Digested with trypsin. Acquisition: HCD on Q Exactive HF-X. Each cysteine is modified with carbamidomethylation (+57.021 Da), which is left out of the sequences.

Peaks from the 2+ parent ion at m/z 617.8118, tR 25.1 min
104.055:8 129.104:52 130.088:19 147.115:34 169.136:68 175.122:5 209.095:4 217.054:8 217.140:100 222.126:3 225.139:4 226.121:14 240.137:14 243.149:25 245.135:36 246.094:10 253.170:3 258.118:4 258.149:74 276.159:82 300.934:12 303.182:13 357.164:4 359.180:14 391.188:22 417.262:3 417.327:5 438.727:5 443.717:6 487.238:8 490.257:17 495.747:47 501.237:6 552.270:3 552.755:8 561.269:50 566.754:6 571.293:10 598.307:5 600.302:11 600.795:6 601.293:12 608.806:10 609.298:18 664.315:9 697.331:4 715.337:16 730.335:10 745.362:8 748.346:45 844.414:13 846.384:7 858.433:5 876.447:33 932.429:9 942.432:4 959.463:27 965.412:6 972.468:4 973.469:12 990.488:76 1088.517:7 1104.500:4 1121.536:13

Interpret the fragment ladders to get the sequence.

The neutral mass calculated from the precursor m/z 617.8118 and charge 2+ is 1233.609 Da.

In the y series, reading runs from the C-terminus and begins at water plus a proton (19.018):
y1 147.115: +128.097 = K
y2 276.159: +129.044 = E
y3 391.188: +115.029 = D
y4 490.257: +99.069 = V
y6 748.346: +258.089 = maybe E + E
y7 876.447: +128.101 = K
y8 990.488: +114.041 = N
y9 1121.536: +131.048 = M
Beyond the last y ion, up to the whole peptide (MH+): 113.08 = L/I

b ions read from the N-terminal end; the starting point is a proton (1.007):
b2 245.135: +244.128 = a gap consistent with F + P, or L/I + M
b3 359.180: +114.045 = N
b ion 745.362: +386.182 = residues not identified by this step
b ion 959.463: +214.101 = a gap consistent with D + V
b ion 1088.517: +129.054 = E
Delta mass, final b ion to full peptide (MH+ minus water): 128.09 = K

Together the steps give LMNK<258.089>VDEK, with each open stretch written as its mass. Leu and Ile weigh the same, so both are written L.

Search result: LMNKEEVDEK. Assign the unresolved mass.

EE accounts for the 258.089 gap (calc. 258.085).
Peptide mass: 1233.591 Da (calculated).

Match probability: 99%
Interpreted peaks:
* 217.140 = a2
* 276.159 = y2
* 990.488 = y8
* 258.149 = y2-H2O
* 129.104 = y1-H2O
* 561.269 = y9++
* 495.747 = y8++
* 748.346 = y6
* 245.135 = b2
* 147.115 = y1
* 876.447 = y7
* 959.463 = b8
* 243.149 = internal-NK
* 391.188 = y3
* 130.088 = y1-NH3
* 609.298 = precursor-NH3++
* 490.257 = y4
* 359.180 = b3
* 1121.536 = y9
* 973.469 = y8-NH3
* 601.293 = y5-H2O
* 730.335 = y6-H2O
* 246.094 = internal-MN
* 608.806 = precursor-H2O++
* 487.238 = y8-NH3++
* 104.055 = imm(M)
* 745.362 = b6
* 552.755 = y9-NH3++
* 1088.517 = b9
* 501.237 = internal-NKEE
* 438.727 = y7++
* 598.307 = b5-H2O
* 858.433 = y7-H2O
* 972.468 = y8-H2O
* 1104.500 = y9-NH3
* 942.432 = b8-NH3
Apparently also in the isolation window: LRGEDTMEQR (2+, m/z 617.81): y1 175.122, y2 303.182, b5 571.293, y5 664.315, b8 932.429, y8 965.412